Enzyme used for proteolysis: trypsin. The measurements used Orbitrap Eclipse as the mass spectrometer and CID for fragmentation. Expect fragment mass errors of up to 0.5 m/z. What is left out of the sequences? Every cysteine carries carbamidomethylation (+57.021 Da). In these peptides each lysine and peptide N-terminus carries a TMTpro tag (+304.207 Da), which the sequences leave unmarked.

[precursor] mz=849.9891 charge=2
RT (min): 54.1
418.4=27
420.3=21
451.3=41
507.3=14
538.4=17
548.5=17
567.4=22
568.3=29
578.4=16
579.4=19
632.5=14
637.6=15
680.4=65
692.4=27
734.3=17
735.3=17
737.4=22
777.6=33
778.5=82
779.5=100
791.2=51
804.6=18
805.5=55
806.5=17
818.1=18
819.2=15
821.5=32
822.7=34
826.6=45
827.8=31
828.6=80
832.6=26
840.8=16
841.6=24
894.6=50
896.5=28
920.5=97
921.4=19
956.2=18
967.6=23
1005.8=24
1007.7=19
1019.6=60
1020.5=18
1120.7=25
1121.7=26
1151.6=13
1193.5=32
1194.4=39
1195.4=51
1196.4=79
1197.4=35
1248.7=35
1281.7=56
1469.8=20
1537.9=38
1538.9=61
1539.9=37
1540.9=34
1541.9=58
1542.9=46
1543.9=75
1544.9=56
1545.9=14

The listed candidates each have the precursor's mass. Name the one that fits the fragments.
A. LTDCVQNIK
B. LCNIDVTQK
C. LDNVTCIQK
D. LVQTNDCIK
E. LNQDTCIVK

It's B: LCNIDVTQK. Number of matched b and y ions: 5 for A, 16 for B, 8 for C, 5 for D and 4 for E.

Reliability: confident
Labelled peaks: 418.4 -> b1, 451.3 -> y1, 578.4 -> b2, 579.4 -> y2, 632.5 -> y8-H2O++, 680.4 -> y3, 692.4 -> b3, 779.5 -> y4, 805.5 -> b4, 806.5 -> b4 M+1, 840.8 -> precursor-H2O++, 894.6 -> y5, 920.5 -> b5, 921.4 -> b5 M+1, 1007.7 -> y6, 1019.6 -> b6, 1020.5 -> b6 M+1, 1120.7 -> b7, 1121.7 -> y7, 1248.7 -> b8, 1281.7 -> y8